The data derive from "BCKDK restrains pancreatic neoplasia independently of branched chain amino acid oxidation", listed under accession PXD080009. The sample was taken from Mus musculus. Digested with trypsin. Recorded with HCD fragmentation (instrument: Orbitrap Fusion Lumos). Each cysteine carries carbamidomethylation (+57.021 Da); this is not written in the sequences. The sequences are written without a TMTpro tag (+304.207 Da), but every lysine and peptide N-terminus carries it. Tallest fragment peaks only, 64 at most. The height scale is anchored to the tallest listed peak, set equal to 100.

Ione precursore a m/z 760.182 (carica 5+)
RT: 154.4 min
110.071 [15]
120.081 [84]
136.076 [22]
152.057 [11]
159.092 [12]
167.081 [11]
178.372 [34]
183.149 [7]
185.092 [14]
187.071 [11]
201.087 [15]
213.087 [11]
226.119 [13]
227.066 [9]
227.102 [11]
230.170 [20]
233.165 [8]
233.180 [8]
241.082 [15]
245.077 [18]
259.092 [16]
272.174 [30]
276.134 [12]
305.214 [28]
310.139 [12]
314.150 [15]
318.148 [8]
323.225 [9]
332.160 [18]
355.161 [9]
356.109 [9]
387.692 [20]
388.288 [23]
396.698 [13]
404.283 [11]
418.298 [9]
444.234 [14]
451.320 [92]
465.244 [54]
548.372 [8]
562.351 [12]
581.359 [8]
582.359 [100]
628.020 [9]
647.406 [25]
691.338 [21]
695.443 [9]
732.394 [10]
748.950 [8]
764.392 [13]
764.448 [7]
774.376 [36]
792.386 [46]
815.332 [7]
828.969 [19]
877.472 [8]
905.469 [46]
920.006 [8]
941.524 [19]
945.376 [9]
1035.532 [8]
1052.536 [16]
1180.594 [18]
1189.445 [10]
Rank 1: CPETLFQPSFIGMESAGIHETTYNSIMK
Match probability: 90%
Lower-ranked matches: n/a
PTMs: only the fixed ones; Theoretical neutral mass: 3795.8807 Da; Cleavages seen: 10 of 27
Fragment ions: {"y1": 451.320, "y2": 582.359, "y3": 695.443, "y10^2": 764.392, "b1": 465.244, "b3": 691.338, "b4": 792.386, "b5": 905.469, "b6": 1052.536, "b7": 1180.594, "b4-H2O": 774.376, "a5": 877.472, "internal PS-H2O": 167.081, "internal PS": 185.092, "internal QP": 226.119, "internal PE": 227.102, "internal FQ": 276.134, "internal PSF-H2O": 314.150, "internal PSF": 332.160, "immonium H": 110.071, "immonium F": 120.081, "immonium Y": 136.076, "cleaved tag": 305.214}